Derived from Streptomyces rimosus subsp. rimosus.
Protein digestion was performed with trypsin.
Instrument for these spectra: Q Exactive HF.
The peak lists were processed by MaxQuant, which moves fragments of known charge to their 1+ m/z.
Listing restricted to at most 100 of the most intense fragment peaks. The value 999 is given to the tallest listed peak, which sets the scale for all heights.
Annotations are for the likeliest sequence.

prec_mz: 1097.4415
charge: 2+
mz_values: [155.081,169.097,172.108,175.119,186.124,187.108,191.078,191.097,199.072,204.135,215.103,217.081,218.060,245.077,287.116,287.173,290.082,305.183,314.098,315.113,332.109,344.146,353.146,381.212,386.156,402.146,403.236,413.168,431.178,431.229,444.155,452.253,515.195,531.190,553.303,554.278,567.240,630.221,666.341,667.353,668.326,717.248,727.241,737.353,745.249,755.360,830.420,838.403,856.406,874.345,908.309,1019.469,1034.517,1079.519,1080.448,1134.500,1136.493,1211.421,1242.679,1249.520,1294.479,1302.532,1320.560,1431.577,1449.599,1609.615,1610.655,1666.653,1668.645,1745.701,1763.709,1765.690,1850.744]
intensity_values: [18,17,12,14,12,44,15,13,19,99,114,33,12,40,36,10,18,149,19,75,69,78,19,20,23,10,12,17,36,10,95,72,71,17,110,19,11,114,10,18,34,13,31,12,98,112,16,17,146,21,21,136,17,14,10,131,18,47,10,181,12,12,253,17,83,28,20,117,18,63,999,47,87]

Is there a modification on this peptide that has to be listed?
Yes, it bears carbamidomethylation on C7.

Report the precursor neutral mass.
The expression (m/z − 1.00728) × 2 evaluates to 2192.868 Da.

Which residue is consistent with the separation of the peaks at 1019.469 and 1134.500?
Difference 115.031, in line with aspartate (D) (residue mass 115.027).

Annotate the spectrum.
  204.135 y2 +GK
  305.183 y3 +T
  452.253 y4 +F
  553.303 y5 +T
  668.326 y6 +D
  755.360 y7 +S
  856.406 y8 +T
  1019.469 y9 +Y
  1134.500 y10 +D
  1249.520 y11 +D
  1320.560 y12 +A
  1449.599 y13 +E
  1666.653 y15 +GC[Carbamidomethyl]
  1763.709 y16 +P
  1850.744 y17 +S
  215.103 b2 +VD
  344.146 b3 +E
  431.178 b4 +S
  186.124 y2-H2O
  287.173 y3-H2O
  737.353 y7-H2O
  838.403 y8-H2O
  1745.701 y16-H2O
  413.168 b4-H2O
  567.240 b6-H2O
  187.108 a2
  155.081 int. PG
  199.072 int. ES-H2O
  217.081 int. ES
  218.060 int. GC[Carbamidomethyl]
  245.077 int. DE
  290.082 int. C[Carbamidomethyl]E
  314.098 int. DES-H2O
  315.113 int. PGC[Carbamidomethyl]
  332.109 int. DES
  402.146 int. SPGC[Carbamidomethyl]
  444.155 int. PGC[Carbamidomethyl]E
  515.195 int. PGC[Carbamidomethyl]EA
  630.221 int. PGC[Carbamidomethyl]EAD

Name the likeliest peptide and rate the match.
VDESPGC[Carbamidomethyl]EADDYTSDTFTGK - 99%